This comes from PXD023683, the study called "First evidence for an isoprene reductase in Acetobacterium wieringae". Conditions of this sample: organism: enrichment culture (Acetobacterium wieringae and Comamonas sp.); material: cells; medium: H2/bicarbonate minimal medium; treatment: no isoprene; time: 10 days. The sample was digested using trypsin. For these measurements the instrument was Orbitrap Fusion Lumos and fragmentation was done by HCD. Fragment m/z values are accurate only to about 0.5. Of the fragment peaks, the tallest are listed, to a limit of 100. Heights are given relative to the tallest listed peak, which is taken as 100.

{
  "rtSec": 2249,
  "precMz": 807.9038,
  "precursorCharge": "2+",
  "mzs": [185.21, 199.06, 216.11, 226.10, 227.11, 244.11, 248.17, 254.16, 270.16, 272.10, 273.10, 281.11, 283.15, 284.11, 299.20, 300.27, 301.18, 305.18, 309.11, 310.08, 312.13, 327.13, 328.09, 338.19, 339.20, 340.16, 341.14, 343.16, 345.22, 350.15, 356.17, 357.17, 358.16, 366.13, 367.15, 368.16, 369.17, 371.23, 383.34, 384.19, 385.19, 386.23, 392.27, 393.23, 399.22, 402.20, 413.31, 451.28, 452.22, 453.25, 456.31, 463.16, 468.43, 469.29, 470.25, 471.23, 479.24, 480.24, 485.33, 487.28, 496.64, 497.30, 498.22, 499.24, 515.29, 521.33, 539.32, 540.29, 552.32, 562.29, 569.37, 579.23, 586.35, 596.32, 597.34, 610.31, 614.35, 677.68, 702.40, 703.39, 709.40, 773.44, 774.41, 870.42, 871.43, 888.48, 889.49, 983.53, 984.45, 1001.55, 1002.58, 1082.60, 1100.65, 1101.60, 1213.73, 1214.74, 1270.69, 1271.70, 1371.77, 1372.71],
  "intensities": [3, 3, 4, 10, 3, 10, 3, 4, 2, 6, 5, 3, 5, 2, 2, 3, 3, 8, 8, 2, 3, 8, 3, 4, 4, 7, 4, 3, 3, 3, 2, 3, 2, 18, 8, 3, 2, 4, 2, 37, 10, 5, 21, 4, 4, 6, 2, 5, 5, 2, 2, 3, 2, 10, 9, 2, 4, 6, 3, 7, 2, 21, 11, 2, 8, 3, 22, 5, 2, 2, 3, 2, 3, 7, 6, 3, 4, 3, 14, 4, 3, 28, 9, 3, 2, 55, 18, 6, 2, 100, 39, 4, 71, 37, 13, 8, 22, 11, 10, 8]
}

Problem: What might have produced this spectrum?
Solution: ENTGLVIDAYFSGTK
Reliability: very high, 99%

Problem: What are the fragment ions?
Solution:
* 248.17 = y2
* 305.18 = y3
* 392.27 = y4
* 539.32 = y5
* 702.40 = y6
* 773.44 = y7
* 888.48 = y8
* 1001.55 = y9
* 1100.65 = y10
* 1213.73 = y11
* 1270.69 = y12
* 1371.77 = y13
* 244.11 = b2
* 345.22 = b3
* 402.20 = b4
* 515.29 = b5
* 614.35 = b6
* 521.33 = y5-H2O
* 870.42 = y8-H2O
* 983.53 = y9-H2O
* 1082.60 = y10-H2O
* 226.10 = b2-H2O
* 327.13 = b3-H2O
* 384.19 = b4-H2O
* 497.30 = b5-H2O
* 596.32 = b6-H2O
* 709.40 = b7-H2O
* 216.11 = a2
* 487.28 = a5
* 586.35 = a6
* 393.23 = y4 isotope
* 540.29 = y5 isotope
* 703.39 = y6 isotope
* 774.41 = y7 isotope
* 889.49 = y8 isotope
* 1002.58 = y9 isotope
* 1101.60 = y10 isotope
* 1214.74 = y11 isotope
* 1271.70 = y12 isotope
* 1372.71 = y13 isotope

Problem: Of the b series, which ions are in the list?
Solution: b2, b3, b4, b5 and b6.

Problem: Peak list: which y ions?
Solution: y2, y3, y4, y5, y6, y7, y8, y9, y10, y11, y12 and y13.